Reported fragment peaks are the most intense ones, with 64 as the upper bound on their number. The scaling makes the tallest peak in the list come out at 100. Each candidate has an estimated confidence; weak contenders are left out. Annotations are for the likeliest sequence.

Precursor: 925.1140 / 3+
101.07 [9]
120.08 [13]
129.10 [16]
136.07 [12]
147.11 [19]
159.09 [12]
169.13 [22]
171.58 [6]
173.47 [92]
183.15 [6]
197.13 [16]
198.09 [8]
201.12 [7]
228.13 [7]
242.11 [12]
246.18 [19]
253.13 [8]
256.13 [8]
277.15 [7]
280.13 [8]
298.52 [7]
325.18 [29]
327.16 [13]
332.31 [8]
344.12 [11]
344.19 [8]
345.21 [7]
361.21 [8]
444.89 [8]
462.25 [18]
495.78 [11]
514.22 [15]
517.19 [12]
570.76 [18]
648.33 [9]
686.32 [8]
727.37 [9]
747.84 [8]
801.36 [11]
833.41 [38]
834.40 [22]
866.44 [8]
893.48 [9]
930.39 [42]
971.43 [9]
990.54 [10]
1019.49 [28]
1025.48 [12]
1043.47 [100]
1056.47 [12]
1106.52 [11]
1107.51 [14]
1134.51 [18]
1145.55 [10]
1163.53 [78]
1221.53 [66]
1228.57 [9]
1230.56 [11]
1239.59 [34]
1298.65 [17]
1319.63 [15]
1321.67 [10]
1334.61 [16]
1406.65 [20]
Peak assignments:
ion	m/z
Q immonium	101.07
F immonium	120.08
y1-H2O	129.10
y1	147.11
W immonium	159.09
internal PV-CO	169.13
internal PV	197.13
b2	201.12
internal VQ	228.13
y2	246.18
internal PVQ	325.18
y3	361.21
y4	462.25
b10(2+)	570.76
y5	648.33
b6	686.32
b14-NH3(2+)	747.84
b7	801.36
y7	833.41
b16(2+)	834.40
b8	930.39
y8	1019.49
b9	1043.47
y9	1106.52
y10-H2O	1145.55
y10	1163.53
b11	1239.59
y12	1319.63
y13	1406.65
Best candidate: LSNSFHDEIPVQSGVGSWGQWTDVK
P(correct): 0.99
Other contenders: -
Calculated monoisotopic mass: 2772.3144 Da
Precursor error: +2.1 ppm
Bonds covered: 18 of 24
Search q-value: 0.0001
Observed mass: 2772.320 Da
Residues the ladder does not order: L1-S2, N3-H6, G14-V15, G19-Q20

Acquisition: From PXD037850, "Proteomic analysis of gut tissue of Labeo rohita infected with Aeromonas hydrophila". Species of origin: Labeo rohita. Recorded for this sample: material: intestine tissue; treatment: vehicle (PBS injection); time: 48 hours post infection. The protease here was trypsin. Which instrument and fragmentation? Orbitrap Fusion and HCD.